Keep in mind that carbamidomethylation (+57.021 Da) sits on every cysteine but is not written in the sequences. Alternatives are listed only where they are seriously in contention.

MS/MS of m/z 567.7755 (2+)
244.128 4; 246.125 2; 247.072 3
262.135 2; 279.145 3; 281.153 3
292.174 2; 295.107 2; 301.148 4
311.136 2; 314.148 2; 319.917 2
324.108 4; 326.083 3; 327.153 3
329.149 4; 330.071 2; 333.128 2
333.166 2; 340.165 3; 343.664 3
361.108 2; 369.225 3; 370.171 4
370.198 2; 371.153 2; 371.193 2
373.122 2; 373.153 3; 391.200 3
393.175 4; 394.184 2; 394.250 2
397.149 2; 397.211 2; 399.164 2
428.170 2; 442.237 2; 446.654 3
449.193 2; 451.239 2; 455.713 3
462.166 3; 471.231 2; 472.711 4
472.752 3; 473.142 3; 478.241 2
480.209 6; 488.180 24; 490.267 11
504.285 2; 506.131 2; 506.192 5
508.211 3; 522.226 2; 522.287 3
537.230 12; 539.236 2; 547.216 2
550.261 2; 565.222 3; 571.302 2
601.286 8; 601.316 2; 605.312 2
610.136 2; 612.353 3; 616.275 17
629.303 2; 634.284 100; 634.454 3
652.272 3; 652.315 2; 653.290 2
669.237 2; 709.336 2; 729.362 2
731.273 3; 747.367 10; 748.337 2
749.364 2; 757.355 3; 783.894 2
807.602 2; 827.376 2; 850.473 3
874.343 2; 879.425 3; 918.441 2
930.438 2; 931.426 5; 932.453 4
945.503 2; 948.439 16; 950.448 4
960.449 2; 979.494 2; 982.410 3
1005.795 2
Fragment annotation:
y6: 634.284
internal PGSMD: 488.180
y6-H2O: 616.275
y9: 948.439
y5: 537.230
y7: 747.367
y4: 480.209
b4-H2O: 370.171
b3: 301.148
y2-H2O: 244.128
y3: 393.175
internal PGSM: 373.153
internal MD: 247.072
y7-H2O: 729.362
y2: 262.135
y9-H2O: 930.438
b4-NH3: 371.153
Sequences that fit:
- SVNSLPGSMDK | 99%
Modified residues: none | Elemental formula: C46H79N13O18S | Calculated monoisotopic mass: 1133.5387 Da | Explained intensity: 49%

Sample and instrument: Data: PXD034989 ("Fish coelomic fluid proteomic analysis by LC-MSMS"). Protease for the digest: trypsin. The measurements were made on timsTOF Pro.